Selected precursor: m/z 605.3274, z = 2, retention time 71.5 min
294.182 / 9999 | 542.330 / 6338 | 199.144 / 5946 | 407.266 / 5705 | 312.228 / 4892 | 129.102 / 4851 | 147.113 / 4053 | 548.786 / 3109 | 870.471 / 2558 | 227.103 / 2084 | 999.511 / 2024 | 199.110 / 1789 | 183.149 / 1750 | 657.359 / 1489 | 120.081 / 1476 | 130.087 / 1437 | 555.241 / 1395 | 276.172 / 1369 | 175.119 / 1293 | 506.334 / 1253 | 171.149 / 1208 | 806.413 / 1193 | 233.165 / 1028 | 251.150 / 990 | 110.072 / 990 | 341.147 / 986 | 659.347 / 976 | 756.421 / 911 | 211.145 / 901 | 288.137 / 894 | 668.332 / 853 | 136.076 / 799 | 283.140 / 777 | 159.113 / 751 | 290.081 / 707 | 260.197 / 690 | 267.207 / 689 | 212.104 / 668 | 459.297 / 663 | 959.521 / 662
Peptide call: LPENVDPNALK, 0.99
Modifications: none | Chemical formula: C53H88N14O18 | Theoretical neutral mass: 1208.6401 Da | Backbone bonds with an ion: 8 of 10 | Protein match: SHSP domain-containing protein (DPMN_089062, A0A9D4KV85) | Residues: 131-141
Matched peaks: 147.113 -> y1; 260.197 -> y2; 542.330 -> y5; 657.359 -> y6; 756.421 -> y7; 870.471 -> y8; 999.511 -> y9; 548.786 -> y10^2+; 211.145 -> b2; 668.332 -> b6; 129.102 -> y1-H2O; 130.087 -> y1-NH3; 183.149 -> a2; 283.140 -> internal-PNA; 341.147 -> internal-PEN; 555.241 -> internal-PENVD

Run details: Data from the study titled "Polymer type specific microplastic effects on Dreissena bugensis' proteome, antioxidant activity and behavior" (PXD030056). Organism of origin: Dreissena rostriformis bugensis. Sample conditions: material: digestive gland. The protein sample was treated with trypsin for digestion. Data acquired on Q Exactive HF-X.